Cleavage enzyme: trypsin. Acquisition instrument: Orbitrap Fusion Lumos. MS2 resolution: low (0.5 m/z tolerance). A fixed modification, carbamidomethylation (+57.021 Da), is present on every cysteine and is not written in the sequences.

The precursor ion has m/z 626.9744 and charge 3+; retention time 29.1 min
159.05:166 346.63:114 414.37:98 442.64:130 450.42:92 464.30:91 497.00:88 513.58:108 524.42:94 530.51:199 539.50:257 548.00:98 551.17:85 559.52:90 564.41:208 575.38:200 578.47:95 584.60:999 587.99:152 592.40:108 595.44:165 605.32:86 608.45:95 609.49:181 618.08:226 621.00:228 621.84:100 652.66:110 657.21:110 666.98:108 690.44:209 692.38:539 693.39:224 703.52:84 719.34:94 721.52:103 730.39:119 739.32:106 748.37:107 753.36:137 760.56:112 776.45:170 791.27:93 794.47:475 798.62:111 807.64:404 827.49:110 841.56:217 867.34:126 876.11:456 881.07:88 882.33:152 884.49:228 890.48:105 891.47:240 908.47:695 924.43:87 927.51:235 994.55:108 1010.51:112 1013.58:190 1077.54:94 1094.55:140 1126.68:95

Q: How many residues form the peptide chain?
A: It contains 16 residues.

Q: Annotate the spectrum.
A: 575.38 [y5]; 690.44 [y6]; 827.49 [y7]; 414.37 [y7(2+)]; 884.49 [y8]; 442.64 [y8(2+)]; 1013.58 [y9]; 1126.68 [y10]; 657.21 [y11(2+)]; 721.52 [y12(2+)]; 807.64 [y14(2+)]; 876.11 [y15(2+)]; 584.60 [y15(3+)]; 753.36 [b6]; 595.44 [b10(2+)]; 159.05 [imm W]

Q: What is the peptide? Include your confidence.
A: KHGDEWLEGHDLSSLR - 99%